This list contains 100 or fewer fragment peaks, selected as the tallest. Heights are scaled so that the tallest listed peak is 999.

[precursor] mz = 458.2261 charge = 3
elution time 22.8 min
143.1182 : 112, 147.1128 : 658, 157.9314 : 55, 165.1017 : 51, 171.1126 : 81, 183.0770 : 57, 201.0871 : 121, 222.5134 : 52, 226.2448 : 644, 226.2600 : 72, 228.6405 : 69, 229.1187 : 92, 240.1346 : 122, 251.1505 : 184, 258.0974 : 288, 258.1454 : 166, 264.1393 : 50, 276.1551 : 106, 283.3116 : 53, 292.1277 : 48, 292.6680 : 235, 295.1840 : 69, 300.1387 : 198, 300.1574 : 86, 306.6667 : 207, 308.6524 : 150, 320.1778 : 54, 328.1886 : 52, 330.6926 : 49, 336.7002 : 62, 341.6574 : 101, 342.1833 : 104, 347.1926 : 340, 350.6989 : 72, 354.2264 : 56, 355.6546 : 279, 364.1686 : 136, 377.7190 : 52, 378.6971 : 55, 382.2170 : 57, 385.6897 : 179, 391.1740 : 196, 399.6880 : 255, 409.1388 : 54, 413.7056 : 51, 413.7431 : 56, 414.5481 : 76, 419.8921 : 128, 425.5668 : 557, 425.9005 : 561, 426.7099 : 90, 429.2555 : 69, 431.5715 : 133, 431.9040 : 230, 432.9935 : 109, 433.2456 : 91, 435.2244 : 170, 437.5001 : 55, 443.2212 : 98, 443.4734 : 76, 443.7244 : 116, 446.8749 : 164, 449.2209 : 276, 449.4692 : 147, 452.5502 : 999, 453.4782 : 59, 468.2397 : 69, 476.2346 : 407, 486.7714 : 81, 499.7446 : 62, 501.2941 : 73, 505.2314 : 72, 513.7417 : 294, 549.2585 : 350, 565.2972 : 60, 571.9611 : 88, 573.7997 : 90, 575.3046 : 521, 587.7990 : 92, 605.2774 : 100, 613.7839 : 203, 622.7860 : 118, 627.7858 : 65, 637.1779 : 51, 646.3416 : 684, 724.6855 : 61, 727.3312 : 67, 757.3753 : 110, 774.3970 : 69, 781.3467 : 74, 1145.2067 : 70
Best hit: KRS(+79.97)FQAVEAEK [secure, 99%]
Modified residues: phosphorylation on S3; Theoretical neutral mass: 1371.6548 Da; Error: +1.2 ppm; Share of listed intensity explained: 61%; Cleavages seen: 8 of 10; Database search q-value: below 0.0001; Observed mass: 1371.656 Da; Order taken from the database: R2-F4
Ion assignments:
147.11,y1
276.16,y2
347.19,y3
476.23,y4
575.30,y5
646.34,y6
774.40,y7
622.79,y10^2
300.14,b4^2
727.33,b5
364.17,b5^2
399.69,b6^2
449.22,b7^2
513.74,b8^2
549.26,b9^2
613.78,b10^2
258.15,y2-H2O
757.38,y7-NH3
378.70,y7-H2O^2
573.80,y10-H3PO4^2
354.23,b3-H3PO4
501.29,b4-H3PO4
251.15,b4-H3PO4^2
355.65,b5-NH3^2
781.35,b6-NH3
350.70,b6-H3PO4^2
391.17,b6-NH3^2
505.23,b8-NH3^2
425.57,precursor-H3PO4^3
452.55,precursor-NH3^3
143.12,AV-CO internal
171.11,AV internal
183.08,EA-H2O internal
201.09,EA internal
229.12,VE internal
300.16,AVE internal
425.90,precursor-H3PO4^3 isotope

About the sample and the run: Sample species: Arabidopsis thaliana. The sample: strain: Col-0; genotype: wild type; material: shoot; treatment: abscisic acid (ABA); dose: 50 µM; time: 90 min; extract: phosphopeptide enrichment (HAMMOC). Proteins were cut into peptides with trypsin. MS instrument: Q Exactive | fragmentation: HCD.